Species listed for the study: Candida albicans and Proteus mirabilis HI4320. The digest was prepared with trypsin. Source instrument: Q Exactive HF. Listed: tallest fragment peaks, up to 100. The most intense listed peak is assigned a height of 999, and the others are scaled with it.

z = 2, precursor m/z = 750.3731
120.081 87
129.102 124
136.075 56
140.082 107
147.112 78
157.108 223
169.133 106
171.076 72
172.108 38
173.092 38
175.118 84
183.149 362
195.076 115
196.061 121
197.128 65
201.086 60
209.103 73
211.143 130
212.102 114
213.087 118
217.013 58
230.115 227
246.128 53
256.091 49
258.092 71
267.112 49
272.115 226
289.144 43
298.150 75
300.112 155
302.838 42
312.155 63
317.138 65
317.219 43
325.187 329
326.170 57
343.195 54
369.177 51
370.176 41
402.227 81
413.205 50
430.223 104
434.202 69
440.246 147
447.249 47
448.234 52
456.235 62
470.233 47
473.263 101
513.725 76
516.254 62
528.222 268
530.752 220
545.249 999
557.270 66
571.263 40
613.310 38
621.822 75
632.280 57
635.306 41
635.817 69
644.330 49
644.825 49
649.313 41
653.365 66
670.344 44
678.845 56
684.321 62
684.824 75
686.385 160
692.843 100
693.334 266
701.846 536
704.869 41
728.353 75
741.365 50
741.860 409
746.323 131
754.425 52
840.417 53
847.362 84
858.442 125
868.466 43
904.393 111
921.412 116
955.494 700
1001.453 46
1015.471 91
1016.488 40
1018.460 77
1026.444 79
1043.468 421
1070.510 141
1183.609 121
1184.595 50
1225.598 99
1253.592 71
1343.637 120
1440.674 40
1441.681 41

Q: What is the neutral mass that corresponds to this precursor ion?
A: The m/z less the proton mass (1.00728), all multiplied by 2, is 1498.732 Da.

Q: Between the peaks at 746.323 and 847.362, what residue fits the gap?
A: The spacing of 101.039 matches threonine (T), whose residue mass is 101.048.

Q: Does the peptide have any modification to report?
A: Yes. Modification(s): carbamidomethylation on C2.

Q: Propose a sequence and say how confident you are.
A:
1. RC(cam)LDSNTGRPINP: confident

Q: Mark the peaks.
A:
internal-PI-CO	183.149
internal-PI	211.143
y2-H2O	212.102
y2-NH3	213.087
y2	230.115
a2	289.144
b2-NH3	300.112
b2	317.138
y3-H2O	325.187
y3-NH3	326.170
y3	343.195
a3	402.227
b3	430.223
y4	440.246
b4-NH3	528.222
b9(2+)	530.752
b4	545.249
b5	632.280
b11(2+)	635.817
y6	653.365
b12-NH3(2+)	684.321
b12-NH3(2+) isotope	684.824
b12(2+)	692.843
prec-H2O(2+)	741.365
prec-NH3(2+)	741.860
b6	746.323
y7	754.425
b7	847.362
y8	868.466
b8	904.393
y9	955.494
b9-NH3	1043.468
y10	1070.510
y11	1183.609
b11-NH3	1253.592
y12	1343.637

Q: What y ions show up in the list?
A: y2, y3, y4, y6, y7, y8, y9, y10, y11 and y12.

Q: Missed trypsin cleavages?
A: Missed sites: 1, after R1.